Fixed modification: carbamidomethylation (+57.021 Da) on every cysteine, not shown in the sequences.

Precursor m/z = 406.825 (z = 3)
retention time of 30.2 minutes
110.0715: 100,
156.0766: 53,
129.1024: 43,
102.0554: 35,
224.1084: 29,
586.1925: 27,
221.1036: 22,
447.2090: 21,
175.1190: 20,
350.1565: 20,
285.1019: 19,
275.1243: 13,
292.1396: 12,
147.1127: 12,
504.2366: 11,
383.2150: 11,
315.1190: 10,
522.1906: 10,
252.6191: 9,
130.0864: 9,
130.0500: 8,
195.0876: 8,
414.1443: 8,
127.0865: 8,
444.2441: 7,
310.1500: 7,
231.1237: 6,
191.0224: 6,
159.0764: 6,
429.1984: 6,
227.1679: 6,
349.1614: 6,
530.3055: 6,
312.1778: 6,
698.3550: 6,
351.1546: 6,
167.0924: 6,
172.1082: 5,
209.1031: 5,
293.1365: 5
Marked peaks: y1 +H = 156.08 | y2 +H = 293.14 | y3 +G = 350.16 | y4 +P = 447.21 | y4++ = 224.11 | y5 +G = 504.24 | y5++ = 252.62 | b2 +M[Oxidation]H = 285.10 | b3 +E = 414.14 | b5 +GD = 586.19 | y2-H2O = 275.12 | y4-H2O = 429.20 | b2-CH4SO = 221.10 | b5-CH4SO = 522.19 | internal GH-CO = 167.09 | internal GH = 195.09 | internal PGH = 292.14 | internal GPGH = 349.16 | E immonium = 102.06 | H immonium = 110.07
Proposed sequence: M[Oxidation]HEGDEGPGHH
ID confidence: 99%
Explained intensity: 69%
Backbone bonds with an ion: 8 of 10
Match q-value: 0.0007

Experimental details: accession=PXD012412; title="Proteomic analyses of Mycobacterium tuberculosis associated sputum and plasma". Species in the dataset: Mycobacterium tuberculosis and Homo sapiens. Sample conditions: extract: FASP tryptic digest. Digestion enzyme: trypsin. MS instrument: Q Exactive | fragmentation: HCD.